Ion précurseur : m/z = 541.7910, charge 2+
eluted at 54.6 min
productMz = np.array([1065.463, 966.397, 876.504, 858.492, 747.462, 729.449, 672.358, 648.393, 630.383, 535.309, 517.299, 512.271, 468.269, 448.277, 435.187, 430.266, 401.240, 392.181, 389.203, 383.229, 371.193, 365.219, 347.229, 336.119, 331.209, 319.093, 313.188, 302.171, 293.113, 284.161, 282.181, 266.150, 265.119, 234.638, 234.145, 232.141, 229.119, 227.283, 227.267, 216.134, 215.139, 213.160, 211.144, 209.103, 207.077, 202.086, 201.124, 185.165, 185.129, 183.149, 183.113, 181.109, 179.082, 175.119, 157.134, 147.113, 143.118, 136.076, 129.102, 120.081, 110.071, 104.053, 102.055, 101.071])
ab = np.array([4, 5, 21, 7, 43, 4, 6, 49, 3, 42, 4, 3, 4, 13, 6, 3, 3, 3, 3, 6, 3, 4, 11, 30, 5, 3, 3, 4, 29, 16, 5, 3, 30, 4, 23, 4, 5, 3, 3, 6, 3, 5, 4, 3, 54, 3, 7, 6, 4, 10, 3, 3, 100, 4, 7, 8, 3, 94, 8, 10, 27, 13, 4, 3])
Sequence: (+43.01)-YEVISTLSK [0.85] or none of these [0.15]
Monoisotopic mass: 1081.5655 Da; Explained intensity: 73%; Bond coverage: 8 of 8; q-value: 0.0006; Observed mass: 1081.567 Da; Stretches of unproven order: none
Fragment matches: {"a1": 179.082, "Imm-Y": 136.076, "b1": 207.077, "y6": 648.393, "y7": 747.462, "y5": 535.309, "b2": 336.119, "y2": 234.145, "y8": 876.504, "int(IST-H2O)": 284.161, "y4": 448.277, "y3": 347.229, "y1": 147.113, "y1-H2O": 129.102, "int(IS)": 201.124, "y8-H2O": 858.492, "b3": 435.187, "y2-H2O": 216.134, "int(VI-CO)": 185.165, "int(EV)": 229.119, "int(VI)": 213.160, "Imm-E": 102.055, "int(IST)": 302.171, "y5-H2O": 517.299, "y7-H2O": 729.449, "y6-H2O": 630.383, "int(STLS)": 389.203, "y4-H2O": 430.266, "int(IS-H2O)": 183.113, "int(TL)": 215.139, "int(VIST)": 401.240}

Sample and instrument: Digestion of the proteins employed trypsin. Frag. method: HCD.